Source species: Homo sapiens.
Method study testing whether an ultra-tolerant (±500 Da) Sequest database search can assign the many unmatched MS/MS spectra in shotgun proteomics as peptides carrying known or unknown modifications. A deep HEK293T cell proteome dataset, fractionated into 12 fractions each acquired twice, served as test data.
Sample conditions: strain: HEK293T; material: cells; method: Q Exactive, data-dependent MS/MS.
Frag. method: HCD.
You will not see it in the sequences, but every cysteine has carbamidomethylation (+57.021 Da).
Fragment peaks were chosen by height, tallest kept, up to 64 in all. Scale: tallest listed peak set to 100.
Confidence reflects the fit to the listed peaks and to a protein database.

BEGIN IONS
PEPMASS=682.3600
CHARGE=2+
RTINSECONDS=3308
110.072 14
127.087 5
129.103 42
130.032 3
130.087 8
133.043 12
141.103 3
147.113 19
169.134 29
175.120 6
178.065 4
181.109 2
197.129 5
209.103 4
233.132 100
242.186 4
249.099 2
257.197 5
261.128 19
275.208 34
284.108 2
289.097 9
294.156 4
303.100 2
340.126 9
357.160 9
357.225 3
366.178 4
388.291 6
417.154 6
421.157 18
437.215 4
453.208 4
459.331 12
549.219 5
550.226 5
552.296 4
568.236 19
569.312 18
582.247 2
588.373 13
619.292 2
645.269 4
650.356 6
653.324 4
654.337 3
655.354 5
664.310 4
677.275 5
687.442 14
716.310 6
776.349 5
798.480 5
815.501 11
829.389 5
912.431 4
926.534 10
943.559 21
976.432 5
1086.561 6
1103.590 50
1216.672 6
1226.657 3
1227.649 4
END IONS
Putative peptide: M[+15.9949]ICQQVEAIKK
Certainty: 99%
Calculated mass: 1362.6999 Da | Precursor error: +4.0 ppm | Explained intensity: 72% | Bonds covered: 10 of 10 | Measured neutral mass: 1362.705 Da
Labelled peaks: 129.103 (y1-H2O) | 130.087 (y1-NH3) | 133.043 (C(cam) immonium) | 147.113 (y1) | 197.129 (b2-CH4SO) | 233.132 (a2) | 242.186 (int IK) | 257.197 (y2-H2O) | 261.128 (b2) | 275.208 (y2) | 289.097 (int CQ) | 357.160 (b3-CH4SO) | 388.291 (y3) | 417.154 (int CQQ) | 421.157 (b3) | 459.331 (y4) | 549.219 (b4) | 552.296 (y9++) | 588.373 (y5) | 650.356 (p-CH4SO++) | 677.275 (b5) | 687.442 (y6) | 776.349 (b6) | 798.480 (y7-NH3) | 815.501 (y7) | 912.431 (b8-CH4SO) | 926.534 (y8-NH3) | 943.559 (y8) | 976.432 (b8) | 1086.561 (y9-NH3) | 1103.590 (y9) | 1216.672 (y10)